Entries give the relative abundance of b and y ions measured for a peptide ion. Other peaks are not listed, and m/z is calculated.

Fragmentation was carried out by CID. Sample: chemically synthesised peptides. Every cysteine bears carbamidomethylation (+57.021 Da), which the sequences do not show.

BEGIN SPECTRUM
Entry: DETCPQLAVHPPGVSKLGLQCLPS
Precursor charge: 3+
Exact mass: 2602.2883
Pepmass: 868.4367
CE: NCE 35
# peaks
346.124  2 <b3>
506.155  4 <b4>
604.276  1 <y5>
678.371  1 <y13²⁺>
701.825  1 <b13²⁺>
726.898  11 <y14²⁺>
731.266  4 <b6>
751.359  2 <b14²⁺>
774.381  3 <y7>
794.875  3 <b15²⁺>
795.427  24 <y15²⁺>
844.351  9 <b7>
844.961  11 <y16²⁺>
858.922  8 <b16²⁺>
880.480  22 <y17²⁺>
887.466  1 <y8>
915.388  3 <b8>
937.022  7 <y18²⁺>
1001.051  3 <y19²⁺>
1014.456  11 <b9>
1015.560  6 <y9>
1049.578  100 <y20²⁺>
1064.546  4 <b20²⁺>
1102.593  3 <y10>
1129.593  17 <y21²⁺>
1144.562  3 <b21²⁺>
1151.515  3 <b10>
1180.117  13 <y22²⁺>
1201.661  62 <y11>
1249.630  1 <b23²⁺>
1452.788  1 <y14>
END SPECTRUM

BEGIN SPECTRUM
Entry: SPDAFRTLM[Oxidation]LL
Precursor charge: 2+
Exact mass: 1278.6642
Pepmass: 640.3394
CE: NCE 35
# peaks
245.186  19 <y2>
300.119  7 <b3>
371.156  7 <b4>
392.221  14 <y3>
444.732  2 <b8²⁺>
455.265  3 <y7²⁺>
490.784  2 <y8²⁺>
505.305  16 <y4>
518.225  57 <b5>
548.297  2 <y9²⁺>
574.792  100 <b10²⁺>
596.823  11 <y10²⁺>
606.353  7 <y5>
674.326  10 <b6>
762.454  14 <y6>
775.373  6 <b7>
888.457  28 <b8>
909.523  18 <y7>
980.560  3 <y8>
1035.493  40 <b9>
1095.587  8 <y9>
1148.577  3 <b10>
END SPECTRUM

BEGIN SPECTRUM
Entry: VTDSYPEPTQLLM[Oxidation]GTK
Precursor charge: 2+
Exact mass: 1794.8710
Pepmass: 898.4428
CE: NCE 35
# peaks
403.182  2 <b4>
452.217  1 <y4>
502.776  2 <y9²⁺>
565.301  2 <y5>
566.246  13 <b5>
567.297  3 <y10²⁺>
615.824  12 <y11²⁺>
678.385  2 <y6>
697.355  7 <y12²⁺>
740.871  2 <y13²⁺>
792.341  4 <b7>
798.385  2 <y14²⁺>
806.444  2 <y7>
848.909  1 <y15²⁺>
889.394  2 <b8>
1004.544  19 <y9>
1133.587  3 <y10>
1230.640  100 <y11>
1231.584  52 <b11>
1393.703  3 <y12>
1491.704  1 <b13>
END SPECTRUM

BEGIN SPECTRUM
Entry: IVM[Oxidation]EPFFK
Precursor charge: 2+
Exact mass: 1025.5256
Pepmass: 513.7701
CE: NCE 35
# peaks
213.160  23 <b2>
294.181  2 <y2>
360.195  14 <b3>
407.694  22 <y6²⁺>
441.250  2 <y3>
457.228  38 <y7²⁺>
489.238  7 <b4>
538.302  14 <y4>
586.291  1 <b5>
667.345  26 <y5>
733.359  2 <b6>
814.380  100 <y6>
880.427  5 <b7>
913.449  7 <y7>
END SPECTRUM

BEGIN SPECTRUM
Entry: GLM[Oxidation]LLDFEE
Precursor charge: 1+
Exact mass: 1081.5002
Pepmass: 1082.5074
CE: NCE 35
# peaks
431.232  4 <b4>
544.316  16 <b5>
652.282  4 <y5>
659.343  15 <b6>
765.367  9 <y6>
806.412  66 <b7>
912.402  7 <y7>
935.454  100 <b8>
END SPECTRUM

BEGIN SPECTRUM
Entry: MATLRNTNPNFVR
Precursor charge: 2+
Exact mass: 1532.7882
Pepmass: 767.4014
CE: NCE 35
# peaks
274.187  5 <y2>
304.133  9 <b3>
417.217  2 <b4>
421.256  8 <y3>
451.729  1 <b8²⁺>
500.256  2 <b9²⁺>
535.299  6 <y4>
557.277  10 <b10²⁺>
559.297  8 <y9²⁺>
573.318  27 <b5>
615.839  30 <y10²⁺>
630.811  17 <b11²⁺>
632.352  80 <y5>
666.363  7 <y11²⁺>
680.346  6 <b12²⁺>
687.361  12 <b6>
701.881  5 <y12²⁺>
746.394  48 <y6>
788.408  10 <b7>
847.442  30 <y7>
902.451  100 <b8>
961.485  86 <y8>
999.504  3 <b9>
1113.547  27 <b10>
1117.586  1 <y9>
1260.615  18 <b11>
1331.718  27 <y11>
1359.684  49 <b12>
END SPECTRUM

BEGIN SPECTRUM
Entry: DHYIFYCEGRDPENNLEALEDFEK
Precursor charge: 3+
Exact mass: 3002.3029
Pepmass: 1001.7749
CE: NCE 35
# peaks
416.156  43 <b3>
423.224  13 <y3>
426.211  3 <y7²⁺>
490.732  1 <y8²⁺>
500.205  4 <b7²⁺>
529.241  16 <b4>
538.251  13 <y4>
547.274  3 <y9²⁺>
604.296  4 <y10²⁺>
661.317  4 <y11²⁺>
667.293  11 <y5>
671.288  11 <b10²⁺>
676.309  18 <b5>
725.838  5 <y12²⁺>
728.801  13 <b11²⁺>
774.365  21 <y13²⁺>
777.328  4 <b12²⁺>
780.377  16 <y6>
831.878  5 <y14²⁺>
839.372  38 <b6>
841.849  20 <b13²⁺>
851.415  32 <y7>
909.929  14 <y15²⁺>
938.440  18 <y16²⁺>
955.892  13 <b15²⁺>
980.457  59 <y8>
1012.434  5 <b16²⁺>
1082.976  24 <y18²⁺>
1093.541  8 <y9>
1112.474  5 <b18²⁺>
1128.446  13 <b8>
1164.508  63 <y19²⁺>
1169.016  12 <b19²⁺>
1185.467  5 <b9>
1207.584  16 <y10>
1238.042  26 <y20²⁺>
1291.050  8 <b21²⁺>
1294.584  100 <y21²⁺>
1321.627  9 <y11>
1341.568  11 <b10>
1364.585  13 <b22²⁺>
1376.116  96 <y22²⁺>
1429.106  5 <b23²⁺>
1444.645  1 <y23²⁺>
1450.670  4 <y12>
1456.595  9 <b11>
1547.722  22 <y13>
1662.749  4 <y14>
END SPECTRUM

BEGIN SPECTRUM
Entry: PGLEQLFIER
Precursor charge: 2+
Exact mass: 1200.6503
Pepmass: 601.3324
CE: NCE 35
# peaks
175.119  3 <y1>
268.166  19 <b3>
304.162  13 <y2>
397.208  39 <b4>
403.232  2 <y6²⁺>
417.246  31 <y3>
524.295  3 <y8²⁺>
525.267  17 <b5>
552.806  3 <y9²⁺>
564.314  89 <y4>
638.351  18 <b6>
677.398  67 <y5>
785.419  14 <b7>
805.457  100 <y6>
898.503  9 <b8>
934.499  61 <y7>
1027.546  10 <b9>
1047.583  23 <y8>
1104.605  33 <y9>
END SPECTRUM

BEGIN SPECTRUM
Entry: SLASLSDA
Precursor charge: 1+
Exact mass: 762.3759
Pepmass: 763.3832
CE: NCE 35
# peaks
272.160  4 <b3>
292.114  6 <y3>
359.193  10 <b4>
405.198  10 <y4>
472.277  41 <b5>
492.230  26 <y5>
559.309  33 <b6>
563.267  30 <y6>
674.336  100 <b7>
676.351  2 <y7>
END SPECTRUM